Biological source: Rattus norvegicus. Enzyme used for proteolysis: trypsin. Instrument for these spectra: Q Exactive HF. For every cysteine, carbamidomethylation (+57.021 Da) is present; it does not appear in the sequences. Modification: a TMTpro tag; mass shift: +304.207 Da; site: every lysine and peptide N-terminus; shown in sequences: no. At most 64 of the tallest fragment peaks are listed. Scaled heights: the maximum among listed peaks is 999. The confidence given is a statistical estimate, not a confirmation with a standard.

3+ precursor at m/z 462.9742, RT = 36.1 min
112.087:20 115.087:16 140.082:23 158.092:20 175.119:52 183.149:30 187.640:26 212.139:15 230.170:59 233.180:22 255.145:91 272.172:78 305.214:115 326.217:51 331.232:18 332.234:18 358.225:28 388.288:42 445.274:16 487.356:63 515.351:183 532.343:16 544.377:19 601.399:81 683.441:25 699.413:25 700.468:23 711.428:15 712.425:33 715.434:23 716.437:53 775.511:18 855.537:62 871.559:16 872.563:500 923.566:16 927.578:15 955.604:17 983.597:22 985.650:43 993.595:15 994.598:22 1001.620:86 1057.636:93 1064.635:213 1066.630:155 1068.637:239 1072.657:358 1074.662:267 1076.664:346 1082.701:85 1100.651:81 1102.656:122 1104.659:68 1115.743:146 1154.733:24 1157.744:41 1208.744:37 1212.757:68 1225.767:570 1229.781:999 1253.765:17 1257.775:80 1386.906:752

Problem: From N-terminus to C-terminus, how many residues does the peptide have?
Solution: Residues: 7.

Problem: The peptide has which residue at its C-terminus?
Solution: Arginine (R).

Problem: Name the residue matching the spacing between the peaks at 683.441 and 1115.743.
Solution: The two peaks differ by 432.302; this matches lysine (K) with a TMTpro tag, residue mass 432.302.

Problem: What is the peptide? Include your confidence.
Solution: PIPAKPR (high)

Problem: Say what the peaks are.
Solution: p at 1386.906; y5 at 872.563; b2 at 515.351; b5 at 1115.743; intact tag at 305.214; y2-NH3 at 255.145; y2 at 272.172; a2 at 487.356; y5-NH3 at 855.537; y1 at 175.119; y6 at 985.650; b4 at 683.441; y1-NH3 at 158.092; Imm-R-NH3 at 112.087; y4 at 775.511

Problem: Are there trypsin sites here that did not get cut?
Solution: None were missed.

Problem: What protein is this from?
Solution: Myelin-associated oligodendrocyte basic protein (Mobp, Q63327), residues 109 to 115.

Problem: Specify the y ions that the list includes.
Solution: y1, y2, y4, y5 and y6.

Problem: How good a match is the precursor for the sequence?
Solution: m/z (calc) = 462.9741; error = +0.3 ppm.